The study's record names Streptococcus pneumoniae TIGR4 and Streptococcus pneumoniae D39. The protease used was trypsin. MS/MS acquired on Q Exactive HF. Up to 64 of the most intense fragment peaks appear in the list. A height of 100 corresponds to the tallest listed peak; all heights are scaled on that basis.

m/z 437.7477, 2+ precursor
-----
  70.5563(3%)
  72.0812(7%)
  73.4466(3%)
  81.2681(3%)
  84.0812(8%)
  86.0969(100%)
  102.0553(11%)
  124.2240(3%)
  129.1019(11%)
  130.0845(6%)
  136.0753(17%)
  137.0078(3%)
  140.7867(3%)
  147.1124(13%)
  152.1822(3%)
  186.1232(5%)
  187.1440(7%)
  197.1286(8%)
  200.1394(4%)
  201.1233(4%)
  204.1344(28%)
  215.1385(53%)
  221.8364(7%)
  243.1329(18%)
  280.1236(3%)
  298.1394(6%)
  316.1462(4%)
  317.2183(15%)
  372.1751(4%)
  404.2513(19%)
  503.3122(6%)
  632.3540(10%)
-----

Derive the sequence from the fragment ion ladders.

The precursor at m/z 437.7477 with charge 2+ has a neutral mass of 873.481 Da.

The y-ion series, read from the C-terminus, with a start of 19.018 (water plus a proton):
y1 147.1124: +128.0946 = K
y2 204.1344: +57.0220 = G
y3 317.2183: +113.0839 = L/I
y4 404.2513: +87.0330 = S
y5 503.3122: +99.0609 = V
y6 632.3540: +129.0418 = E
Gap from the last y ion to MH+: 242.13 = a gap that may be E + L/I, or K + N (this step gives no order)

b ions read from the N-terminal end; the starting point is a proton (1.007):
b2 243.1329: +242.1256 = a gap that may be E + L/I, or K + N (this step gives no order)
b3 372.1751: +129.0422 = E

The steps fix (242.1256 Da)EVSLGK, where a mass stands for residues that they leave open. I and L are not distinguished.

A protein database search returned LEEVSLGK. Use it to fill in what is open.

- LE: calculated 242.127, observed 242.1256
Calculated mass 873.481 Da; observed 873.481 Da.

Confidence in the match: 0.99
Ions assigned: 72.0812: immonium V, 84.0812: immonium K-NH3, 86.0969: immonium L/I, 102.0553: immonium E, 129.1019: y1-H2O, 130.0845: y1-NH3, 147.1124: y1, 186.1232: y2-H2O, 201.1233: int(SL), 204.1344: y2, 215.1385: a2, 243.1329: b2, 317.2183: y3, 372.1751: b3, 404.2513: y4, 503.3122: y5, 632.3540: y6